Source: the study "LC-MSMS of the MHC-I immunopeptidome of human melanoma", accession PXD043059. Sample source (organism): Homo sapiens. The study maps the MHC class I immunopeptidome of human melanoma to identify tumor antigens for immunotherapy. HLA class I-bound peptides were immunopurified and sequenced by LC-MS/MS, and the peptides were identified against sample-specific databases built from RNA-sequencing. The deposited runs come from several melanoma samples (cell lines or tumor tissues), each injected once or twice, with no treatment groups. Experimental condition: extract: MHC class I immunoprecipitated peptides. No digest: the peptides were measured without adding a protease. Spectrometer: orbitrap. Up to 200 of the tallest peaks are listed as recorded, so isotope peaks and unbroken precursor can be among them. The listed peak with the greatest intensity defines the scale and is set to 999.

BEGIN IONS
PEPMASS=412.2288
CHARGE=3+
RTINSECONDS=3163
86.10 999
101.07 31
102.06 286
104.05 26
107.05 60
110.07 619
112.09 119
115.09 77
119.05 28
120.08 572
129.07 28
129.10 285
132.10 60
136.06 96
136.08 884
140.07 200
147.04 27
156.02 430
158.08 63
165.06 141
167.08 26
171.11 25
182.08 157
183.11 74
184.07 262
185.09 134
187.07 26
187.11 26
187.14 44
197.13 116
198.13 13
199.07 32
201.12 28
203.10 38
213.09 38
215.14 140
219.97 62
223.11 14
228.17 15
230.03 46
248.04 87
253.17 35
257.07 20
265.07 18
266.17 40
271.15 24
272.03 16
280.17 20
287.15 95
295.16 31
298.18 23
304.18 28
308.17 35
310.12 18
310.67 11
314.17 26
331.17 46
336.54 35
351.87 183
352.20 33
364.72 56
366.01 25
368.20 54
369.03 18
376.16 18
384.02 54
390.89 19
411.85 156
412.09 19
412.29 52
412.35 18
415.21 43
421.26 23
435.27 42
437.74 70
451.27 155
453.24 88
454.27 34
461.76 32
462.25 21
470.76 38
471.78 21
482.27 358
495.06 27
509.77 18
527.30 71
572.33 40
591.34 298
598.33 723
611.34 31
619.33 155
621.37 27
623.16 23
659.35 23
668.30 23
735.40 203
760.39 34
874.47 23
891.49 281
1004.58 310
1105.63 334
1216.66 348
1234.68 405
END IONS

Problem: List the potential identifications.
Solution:
- ETIRHFRLY | almost certain

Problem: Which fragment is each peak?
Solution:
86.10: imm. L/I
102.06: a1
110.07: imm. H
112.09: imm. R-NH3
120.08: imm. F
136.08: imm. Y
182.08: y1
187.14: TI-CO internal
197.13: TI-H2O internal
198.13: TI-H2O internal iso1
203.10: a2
213.09: b2-H2O
215.14: TI internal
295.16: y2
304.18: FR internal
368.20: y5++
437.74: y6-NH3++
451.27: y3
461.76: b7-H2O++
462.25: b7-NH3++
470.76: b7++
482.27: b4-H2O
527.30: b8++
598.33: y4
619.33: b5-H2O
735.40: y5
874.47: y6-NH3
891.49: y6
1004.58: y7
1105.63: y8

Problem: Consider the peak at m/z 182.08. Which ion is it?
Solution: The signal at m/z 182.08 is annotated y1: the last residue (Y), charge 1+.